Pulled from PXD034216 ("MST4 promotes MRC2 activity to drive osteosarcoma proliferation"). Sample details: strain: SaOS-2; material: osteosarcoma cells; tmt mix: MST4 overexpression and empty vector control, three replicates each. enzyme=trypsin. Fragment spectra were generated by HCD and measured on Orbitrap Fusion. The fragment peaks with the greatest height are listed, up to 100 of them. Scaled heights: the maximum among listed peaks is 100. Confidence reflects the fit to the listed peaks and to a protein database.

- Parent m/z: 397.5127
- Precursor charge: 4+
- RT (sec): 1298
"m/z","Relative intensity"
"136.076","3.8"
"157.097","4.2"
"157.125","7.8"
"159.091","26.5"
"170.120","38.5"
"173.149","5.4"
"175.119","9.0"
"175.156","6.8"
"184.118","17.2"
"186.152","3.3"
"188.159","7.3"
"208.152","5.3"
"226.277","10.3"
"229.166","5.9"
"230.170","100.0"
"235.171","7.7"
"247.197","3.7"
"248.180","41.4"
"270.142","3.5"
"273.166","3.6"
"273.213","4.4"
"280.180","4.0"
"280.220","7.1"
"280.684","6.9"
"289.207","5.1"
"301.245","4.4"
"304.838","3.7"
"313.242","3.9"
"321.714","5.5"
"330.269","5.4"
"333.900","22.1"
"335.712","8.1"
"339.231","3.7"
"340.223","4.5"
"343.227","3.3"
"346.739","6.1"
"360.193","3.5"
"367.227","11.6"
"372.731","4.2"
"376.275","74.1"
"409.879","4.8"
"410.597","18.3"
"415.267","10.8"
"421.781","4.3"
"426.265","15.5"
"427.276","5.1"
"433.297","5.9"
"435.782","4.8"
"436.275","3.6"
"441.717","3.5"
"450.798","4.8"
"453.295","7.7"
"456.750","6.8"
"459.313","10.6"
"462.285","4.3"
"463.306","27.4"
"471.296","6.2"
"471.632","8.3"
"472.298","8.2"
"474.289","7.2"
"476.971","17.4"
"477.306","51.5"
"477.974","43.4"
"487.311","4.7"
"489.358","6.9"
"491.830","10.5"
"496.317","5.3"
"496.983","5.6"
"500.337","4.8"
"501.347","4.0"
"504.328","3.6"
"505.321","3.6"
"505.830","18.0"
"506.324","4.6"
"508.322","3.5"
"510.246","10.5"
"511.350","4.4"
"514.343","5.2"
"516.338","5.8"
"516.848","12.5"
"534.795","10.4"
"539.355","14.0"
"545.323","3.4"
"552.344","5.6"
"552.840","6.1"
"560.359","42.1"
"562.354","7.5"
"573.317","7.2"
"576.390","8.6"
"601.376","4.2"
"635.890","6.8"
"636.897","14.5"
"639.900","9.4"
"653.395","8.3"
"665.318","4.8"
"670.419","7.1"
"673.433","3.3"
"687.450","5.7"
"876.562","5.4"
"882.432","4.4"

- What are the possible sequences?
  (+229.16)-RGLNK(+229.16)PSK(+229.16)
Probability: 99%

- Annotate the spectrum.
  230.170 = whole tag; 280.684 = y3^2+; 335.712 = b4^2+; 343.227 = b5^3+; 376.275 = y1; 426.265 = b2-17; 450.798 = y4-17^2+; 459.313 = y4^2+; 463.306 = y2; 505.830 = b5-17^2+; 514.343 = b5^2+; 516.338 = y5^2+; 539.355 = b3-17; 560.359 = y3; 653.395 = b4-17; 670.419 = b4